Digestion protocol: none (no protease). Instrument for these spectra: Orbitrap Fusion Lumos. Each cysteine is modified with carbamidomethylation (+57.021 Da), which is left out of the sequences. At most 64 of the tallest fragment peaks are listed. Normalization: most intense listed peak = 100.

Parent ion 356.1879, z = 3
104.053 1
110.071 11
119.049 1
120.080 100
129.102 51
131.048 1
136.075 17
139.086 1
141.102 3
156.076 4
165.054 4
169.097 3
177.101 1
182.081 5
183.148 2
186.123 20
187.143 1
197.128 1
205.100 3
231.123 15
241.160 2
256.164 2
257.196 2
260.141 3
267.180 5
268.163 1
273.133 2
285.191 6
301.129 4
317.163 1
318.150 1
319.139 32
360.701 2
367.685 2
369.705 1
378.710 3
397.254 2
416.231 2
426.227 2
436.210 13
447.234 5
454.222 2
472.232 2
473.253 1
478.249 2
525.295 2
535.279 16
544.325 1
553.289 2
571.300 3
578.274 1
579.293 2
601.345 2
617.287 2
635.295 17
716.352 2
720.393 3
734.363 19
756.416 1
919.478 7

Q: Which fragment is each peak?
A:
y1+: 182.08
y2+: 319.14
y3+: 447.23
y4+: 578.27
y5+: 635.30
y5++: 318.15
y6+: 734.36
y6++: 367.69
y8+: 919.48
y2-H2O+: 301.13
a2+: 177.10
int(GK): 186.12
int(MK): 260.14
int(GKV): 285.19
int(GMK): 317.16
int(KVGM): 416.23
int(GMKH): 454.22
imm(M): 104.05
imm(H): 110.07
imm(F): 120.08
imm(Y): 136.08

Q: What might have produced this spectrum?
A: FGKVGMKHY
Confidence in the match: 0.99
Competing matches: none

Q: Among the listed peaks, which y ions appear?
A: y1, y2, y3, y4, y5, y6 and y8.